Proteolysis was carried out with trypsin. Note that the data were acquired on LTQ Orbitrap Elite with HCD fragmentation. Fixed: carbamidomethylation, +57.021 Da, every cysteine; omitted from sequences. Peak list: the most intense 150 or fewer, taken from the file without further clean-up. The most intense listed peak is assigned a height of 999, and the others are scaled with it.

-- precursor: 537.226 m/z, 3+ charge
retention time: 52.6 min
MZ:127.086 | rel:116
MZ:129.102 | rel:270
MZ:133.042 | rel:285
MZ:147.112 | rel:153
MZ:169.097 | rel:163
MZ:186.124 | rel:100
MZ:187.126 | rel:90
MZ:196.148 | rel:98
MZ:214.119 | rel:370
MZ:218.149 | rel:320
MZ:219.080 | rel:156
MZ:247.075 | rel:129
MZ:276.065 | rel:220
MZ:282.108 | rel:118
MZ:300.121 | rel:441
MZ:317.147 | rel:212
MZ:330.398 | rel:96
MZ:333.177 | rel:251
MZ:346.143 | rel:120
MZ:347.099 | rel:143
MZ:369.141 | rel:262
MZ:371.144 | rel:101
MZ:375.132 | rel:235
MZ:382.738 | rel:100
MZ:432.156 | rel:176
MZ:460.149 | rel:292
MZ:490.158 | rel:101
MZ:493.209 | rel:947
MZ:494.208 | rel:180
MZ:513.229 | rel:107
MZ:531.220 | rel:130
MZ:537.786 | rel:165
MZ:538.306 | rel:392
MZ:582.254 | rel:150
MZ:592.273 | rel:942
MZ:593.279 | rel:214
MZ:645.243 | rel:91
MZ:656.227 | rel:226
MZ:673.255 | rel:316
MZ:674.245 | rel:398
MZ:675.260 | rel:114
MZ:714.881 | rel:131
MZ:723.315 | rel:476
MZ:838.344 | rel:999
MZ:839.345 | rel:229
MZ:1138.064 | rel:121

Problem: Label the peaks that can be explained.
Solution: y1 +K 147.112; y2 +A 218.149; y3 +D 333.177; y4 +C 493.209; y5 +V 592.273; y6 +M 723.315; y7 +D 838.344; b2 +VN 214.119; b5 +PSD 513.229; b6 +C 673.255; y1-H2O 129.102; b6-NH3 656.227; a2 186.124; precursor-H2O 3+ 531.220; internal-DM-CO 219.080; internal-DM 247.075; internal-DC 276.065; internal-VDM 346.143; internal-CDA 347.099; internal-DCV 375.132; internal-PSDC 460.149; internal-DCVD 490.158; internal-PSDCVD 674.245; imm. C(cam) 133.042; y5 iso1 593.279; y7 iso1 839.345

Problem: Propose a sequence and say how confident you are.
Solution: VNPSDCVDMVCDAK
ID confidence: very strong, 99%

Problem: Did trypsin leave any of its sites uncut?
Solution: Count: 0.

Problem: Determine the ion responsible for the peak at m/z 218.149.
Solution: The peak at m/z 218.149 belongs to y2, i.e. the last 2 residues (AK), charge 1+.